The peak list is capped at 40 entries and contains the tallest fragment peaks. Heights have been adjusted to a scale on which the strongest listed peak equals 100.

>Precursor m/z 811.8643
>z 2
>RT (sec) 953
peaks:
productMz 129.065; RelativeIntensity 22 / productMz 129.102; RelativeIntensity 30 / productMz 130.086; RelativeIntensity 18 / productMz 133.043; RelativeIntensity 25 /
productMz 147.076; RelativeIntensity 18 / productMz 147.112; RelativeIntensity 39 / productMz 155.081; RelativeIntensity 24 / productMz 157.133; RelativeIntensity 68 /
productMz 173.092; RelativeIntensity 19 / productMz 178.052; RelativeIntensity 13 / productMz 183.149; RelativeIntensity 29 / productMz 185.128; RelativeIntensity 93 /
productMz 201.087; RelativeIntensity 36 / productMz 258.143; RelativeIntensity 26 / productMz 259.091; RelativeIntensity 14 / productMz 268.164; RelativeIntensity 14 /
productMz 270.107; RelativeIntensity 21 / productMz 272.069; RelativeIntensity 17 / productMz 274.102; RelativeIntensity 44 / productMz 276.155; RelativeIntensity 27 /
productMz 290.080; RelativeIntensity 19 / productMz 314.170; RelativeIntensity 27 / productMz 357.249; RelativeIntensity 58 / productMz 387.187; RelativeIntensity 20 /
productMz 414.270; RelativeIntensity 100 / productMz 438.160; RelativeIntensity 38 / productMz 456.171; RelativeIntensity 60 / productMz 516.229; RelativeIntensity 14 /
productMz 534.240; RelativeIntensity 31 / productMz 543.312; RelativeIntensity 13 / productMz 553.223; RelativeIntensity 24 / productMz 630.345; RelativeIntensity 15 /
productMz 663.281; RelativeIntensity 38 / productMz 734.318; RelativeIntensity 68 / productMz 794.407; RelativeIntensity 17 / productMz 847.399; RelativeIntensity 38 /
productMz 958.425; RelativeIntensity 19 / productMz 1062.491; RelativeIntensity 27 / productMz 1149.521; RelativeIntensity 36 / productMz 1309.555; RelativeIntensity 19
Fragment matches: 185.13 is b(2) | 157.13 is a(2) | 734.32 is y(6) | 147.11 is y(1) | 847.40 is y(7) | 663.28 is y(5) | 1149.52 is y(10) | 201.09 is internal AE | 534.24 is y(4) | 129.10 is y(1)-18 | 314.17 is b(3) | 1062.49 is y(9) | 276.16 is y(2) | 258.14 is y(2)-18 | 133.04 is imm. C(cam) | 387.19 is y(3)-18 | 958.43 is y(8)-17 | 1309.56 is y(11) | 290.08 is internal EC[Carbamidomethyl] | 173.09 is internal AE-28 | 130.09 is y(1)-17 | 272.07 is internal EC[Carbamidomethyl]-18 | 516.23 is y(4)-18 | 259.09 is internal EE
Shortlist:
1. IAEC[Carbamidomethyl]SSQLAEEEEK (0.99)
PTMs: carbamidomethylation on C4
Formula: C65H107N17O29S
Calculated monoisotopic mass: 1621.7141 Da
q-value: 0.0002
Protein match: Myosin-10 (Myh10, Q61879)
Residues: 1008-1021
Species: Mus musculus
Precursor neutral mass: 1621.714 Da
Order taken from the database: I1-A2, S6-Q7

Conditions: Organism(s): Mus musculus. Conditions of this sample: extract: DDX6 immunoprecipitation. Cleaved with trypsin. Fragmentation was carried out by HCD, with Q Exactive HF as the instrument.